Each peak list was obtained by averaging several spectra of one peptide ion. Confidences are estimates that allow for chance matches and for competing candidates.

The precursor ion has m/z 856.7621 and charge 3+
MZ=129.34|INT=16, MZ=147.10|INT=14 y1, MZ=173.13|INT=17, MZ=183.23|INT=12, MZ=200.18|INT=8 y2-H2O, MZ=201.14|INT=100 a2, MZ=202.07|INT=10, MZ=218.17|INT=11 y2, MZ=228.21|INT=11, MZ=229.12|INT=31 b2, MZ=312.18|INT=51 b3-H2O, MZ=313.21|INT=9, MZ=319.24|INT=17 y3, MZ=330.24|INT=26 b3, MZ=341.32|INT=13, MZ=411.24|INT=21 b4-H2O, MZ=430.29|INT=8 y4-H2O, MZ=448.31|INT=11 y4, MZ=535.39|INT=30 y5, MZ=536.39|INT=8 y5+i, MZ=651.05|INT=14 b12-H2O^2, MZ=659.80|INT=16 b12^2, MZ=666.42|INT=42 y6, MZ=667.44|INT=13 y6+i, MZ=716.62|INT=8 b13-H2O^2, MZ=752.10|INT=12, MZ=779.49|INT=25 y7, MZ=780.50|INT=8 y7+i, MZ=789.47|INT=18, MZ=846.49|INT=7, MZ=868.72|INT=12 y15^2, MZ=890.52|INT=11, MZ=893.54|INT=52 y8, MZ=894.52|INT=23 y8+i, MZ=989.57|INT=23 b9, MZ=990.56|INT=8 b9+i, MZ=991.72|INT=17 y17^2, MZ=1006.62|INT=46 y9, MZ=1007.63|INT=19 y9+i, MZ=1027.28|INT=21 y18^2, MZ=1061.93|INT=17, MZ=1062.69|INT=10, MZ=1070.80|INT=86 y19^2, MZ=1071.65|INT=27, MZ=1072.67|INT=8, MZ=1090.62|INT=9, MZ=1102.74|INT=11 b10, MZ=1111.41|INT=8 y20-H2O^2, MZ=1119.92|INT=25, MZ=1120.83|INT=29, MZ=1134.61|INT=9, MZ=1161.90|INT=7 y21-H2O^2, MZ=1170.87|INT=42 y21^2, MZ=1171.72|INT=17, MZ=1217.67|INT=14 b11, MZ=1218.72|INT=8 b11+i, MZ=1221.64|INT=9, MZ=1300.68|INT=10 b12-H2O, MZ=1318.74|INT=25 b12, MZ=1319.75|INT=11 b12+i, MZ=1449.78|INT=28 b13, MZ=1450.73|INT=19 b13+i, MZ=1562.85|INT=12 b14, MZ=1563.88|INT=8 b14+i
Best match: DITVSAMDRIDTMILNLMSETAK
Estimated confidence: 0.99
Formula: C107H186N28O38S3
Calculated monoisotopic mass: 2567.2645 Da
Share of listed intensity explained: 77%

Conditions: The sample was sourced from Zea mays. The technique used to fragment the peptides was HCD. Fragment m/z values are accurate only to about 0.5.